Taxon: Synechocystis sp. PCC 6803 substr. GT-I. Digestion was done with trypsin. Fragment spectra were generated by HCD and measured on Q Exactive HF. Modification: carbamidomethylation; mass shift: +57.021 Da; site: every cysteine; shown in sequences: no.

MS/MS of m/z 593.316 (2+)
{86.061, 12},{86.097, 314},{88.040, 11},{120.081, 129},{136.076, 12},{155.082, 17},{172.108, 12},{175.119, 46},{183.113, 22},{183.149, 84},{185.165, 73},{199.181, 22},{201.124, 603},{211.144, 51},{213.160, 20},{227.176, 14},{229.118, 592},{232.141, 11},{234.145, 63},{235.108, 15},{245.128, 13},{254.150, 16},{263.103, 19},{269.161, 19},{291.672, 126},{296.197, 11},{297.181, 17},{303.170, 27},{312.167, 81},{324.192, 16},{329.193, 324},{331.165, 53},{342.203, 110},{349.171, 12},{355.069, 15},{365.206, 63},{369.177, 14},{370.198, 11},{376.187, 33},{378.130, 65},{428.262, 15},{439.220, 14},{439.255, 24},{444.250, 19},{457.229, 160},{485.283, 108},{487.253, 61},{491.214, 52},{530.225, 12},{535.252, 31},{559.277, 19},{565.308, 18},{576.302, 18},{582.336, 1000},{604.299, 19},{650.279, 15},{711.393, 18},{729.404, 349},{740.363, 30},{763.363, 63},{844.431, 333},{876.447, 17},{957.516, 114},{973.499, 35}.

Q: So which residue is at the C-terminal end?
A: Arginine [R].

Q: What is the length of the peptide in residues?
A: Number of residues: 11.

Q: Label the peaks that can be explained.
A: 175.119 y1, 232.141 y2, 329.193 y3, 428.262 y4, 485.283 y5, 582.336 y6, 291.672 y6++, 729.404 y7, 365.206 y7++, 844.431 y8, 957.516 y9, 229.118 b2, 342.203 b3, 457.229 b4, 604.299 b5, 312.167 y3-NH3, 565.308 y6-NH3, 324.192 b3-H2O, 439.220 b4-H2O, 740.363 b7-H2O, 88.040 a1, 201.124 a2, 576.302 a5, 155.082 int(PG), 199.181 int(LL-CO), 227.176 int(LL), 235.108 int(DF-CO), 245.128 int(FP), 254.150 int(PGV), 263.103 int(DF), 376.187 int(LDF), 86.097 immonium L/I, 120.081 immonium F

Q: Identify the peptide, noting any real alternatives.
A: DLLDFPGVPGR
Confidence in the match: very strong, 99%

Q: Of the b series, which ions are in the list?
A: b2, b3, b4 and b5.